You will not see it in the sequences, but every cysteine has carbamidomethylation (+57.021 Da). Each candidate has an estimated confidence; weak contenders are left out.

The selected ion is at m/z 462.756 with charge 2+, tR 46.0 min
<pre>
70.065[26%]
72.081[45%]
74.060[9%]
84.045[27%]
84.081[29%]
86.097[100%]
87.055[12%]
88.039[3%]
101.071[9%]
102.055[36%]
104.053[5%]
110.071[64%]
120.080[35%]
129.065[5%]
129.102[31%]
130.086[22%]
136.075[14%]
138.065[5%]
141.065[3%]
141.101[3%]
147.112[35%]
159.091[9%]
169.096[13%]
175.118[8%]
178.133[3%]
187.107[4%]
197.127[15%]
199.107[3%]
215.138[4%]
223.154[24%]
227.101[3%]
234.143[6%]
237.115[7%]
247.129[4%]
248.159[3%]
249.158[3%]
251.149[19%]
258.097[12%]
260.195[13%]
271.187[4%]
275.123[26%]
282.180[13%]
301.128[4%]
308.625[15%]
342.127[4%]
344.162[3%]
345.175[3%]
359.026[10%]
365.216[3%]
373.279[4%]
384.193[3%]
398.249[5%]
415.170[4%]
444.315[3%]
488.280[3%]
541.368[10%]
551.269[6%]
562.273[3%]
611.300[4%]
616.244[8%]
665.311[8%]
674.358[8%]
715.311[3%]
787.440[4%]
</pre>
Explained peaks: 147.11 y1, 260.20 y2, 488.28 y4, 674.36 y5, 787.44 y6, 251.15 b2, 551.27 b4, 665.31 b5, 129.10 y1-H2O, 130.09 y1-NH3, 223.15 a2, 415.17 internal WNN, 84.08 immonium K-NH3, 86.10 immonium L/I, 87.06 immonium N, 110.07 immonium H, 159.09 immonium W
Matches:
* HLWNNIK | confident
Calculated monoisotopic mass: 923.4977 Da | Backbone bonds with an ion: 6 of 6 | Taxon: Sparus aurata | Residues the ladder does not order: none

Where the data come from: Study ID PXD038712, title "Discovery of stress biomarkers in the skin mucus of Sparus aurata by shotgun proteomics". The material is from Sparus aurata. Sample conditions: material: skin mucus; treatment: hypoxia. Proteolytic enzyme: trypsin. Spectrometer: Q Exactive.